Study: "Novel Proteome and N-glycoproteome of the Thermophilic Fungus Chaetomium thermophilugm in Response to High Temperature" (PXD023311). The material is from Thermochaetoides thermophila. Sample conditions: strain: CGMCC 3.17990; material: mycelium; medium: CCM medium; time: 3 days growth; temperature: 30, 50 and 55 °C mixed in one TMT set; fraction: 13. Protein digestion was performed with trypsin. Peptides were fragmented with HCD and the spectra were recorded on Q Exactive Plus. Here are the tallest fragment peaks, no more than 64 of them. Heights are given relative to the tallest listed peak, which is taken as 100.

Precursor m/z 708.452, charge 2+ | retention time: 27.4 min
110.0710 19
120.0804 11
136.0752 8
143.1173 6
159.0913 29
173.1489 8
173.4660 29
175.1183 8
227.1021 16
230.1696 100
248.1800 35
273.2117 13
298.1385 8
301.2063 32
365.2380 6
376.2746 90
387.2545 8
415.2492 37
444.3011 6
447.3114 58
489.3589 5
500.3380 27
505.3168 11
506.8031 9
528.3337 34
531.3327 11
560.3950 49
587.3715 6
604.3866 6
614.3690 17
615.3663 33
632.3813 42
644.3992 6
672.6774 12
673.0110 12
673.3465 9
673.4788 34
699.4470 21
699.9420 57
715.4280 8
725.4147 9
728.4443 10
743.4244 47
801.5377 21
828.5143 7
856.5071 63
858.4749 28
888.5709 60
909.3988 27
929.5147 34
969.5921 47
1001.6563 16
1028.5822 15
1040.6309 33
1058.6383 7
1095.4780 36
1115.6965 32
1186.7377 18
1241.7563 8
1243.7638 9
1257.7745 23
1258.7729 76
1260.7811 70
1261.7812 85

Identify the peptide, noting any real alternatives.
[TMT6plex]-ANLSQLLAK[TMT6plex]
Assignment confidence: 99%

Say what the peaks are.
m/z 230.1696: intact tag
m/z 273.2117: a1+
m/z 301.2063: b1+
m/z 376.2746: y1+
m/z 387.2545: a2+
m/z 415.2492: b2+
m/z 447.3114: y2+
m/z 500.3380: a3+
m/z 528.3337: b3+
m/z 560.3950: y3+
m/z 587.3715: a4+
m/z 615.3663: b4+
m/z 673.4788: y4+
m/z 699.4470: prec-H2O++
m/z 699.9420: prec-NH3++
m/z 715.4280: a5+
m/z 725.4147: b5-H2O+
m/z 743.4244: b5+
m/z 801.5377: y5+
m/z 828.5143: a6+
m/z 856.5071: b6+
m/z 888.5709: y6+
m/z 969.5921: b7+
m/z 1001.6563: y7+
m/z 1040.6309: b8+
m/z 1115.6965: y8+

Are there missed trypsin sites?
None present.

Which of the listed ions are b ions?
b1, b2, b3, b4, b5, b6, b7 and b8.